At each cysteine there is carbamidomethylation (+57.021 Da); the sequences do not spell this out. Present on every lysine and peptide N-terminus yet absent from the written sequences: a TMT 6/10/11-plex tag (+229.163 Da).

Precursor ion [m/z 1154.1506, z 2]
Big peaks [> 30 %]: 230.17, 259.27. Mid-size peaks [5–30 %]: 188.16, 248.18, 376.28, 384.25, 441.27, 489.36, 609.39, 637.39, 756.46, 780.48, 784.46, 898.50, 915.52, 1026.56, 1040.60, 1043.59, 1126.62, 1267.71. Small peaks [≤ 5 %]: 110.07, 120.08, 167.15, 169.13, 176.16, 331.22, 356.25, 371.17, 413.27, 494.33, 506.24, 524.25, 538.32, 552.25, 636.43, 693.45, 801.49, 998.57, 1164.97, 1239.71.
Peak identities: y1 at 376.28, y2 at 489.36, y3 at 636.43, y4 at 693.45, y5 at 780.48, y7 at 1040.60, b2 at 384.25, b3 at 441.27, b4 at 538.32, b5 at 637.39, b6 at 784.46, b7 at 898.50, b8 at 1026.56, b10 at 1267.71, a2 at 356.25, a3 at 413.27, a5 at 609.39, a6 at 756.46, a8 at 998.57, a10 at 1239.71, int(NQQ) at 371.17, int(PYSGF) at 552.25, imm(F) at 120.08, cleaved tag at 230.17
Rank 1: PGGPVFNQQLPYSGFIK
ID confidence: very high
Molecular formula: C104[13C]8H169N23[15N]2O27
Calculated mass: 2306.2829 Da
Error: +1.6 ppm
Source protein: Putative sporulation hydrolase CotR (cotR, O06996)
Location: 79-95
Species: Bacillus subtilis

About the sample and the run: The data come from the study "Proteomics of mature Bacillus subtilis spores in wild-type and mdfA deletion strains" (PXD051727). Species: Bacillus subtilis PY79. Sample conditions: strain: PY79; material: mature spores; extract: high pH reversed-phase peptide fraction; fraction: 7. enzyme=trypsin. The measurements were made on Orbitrap Fusion.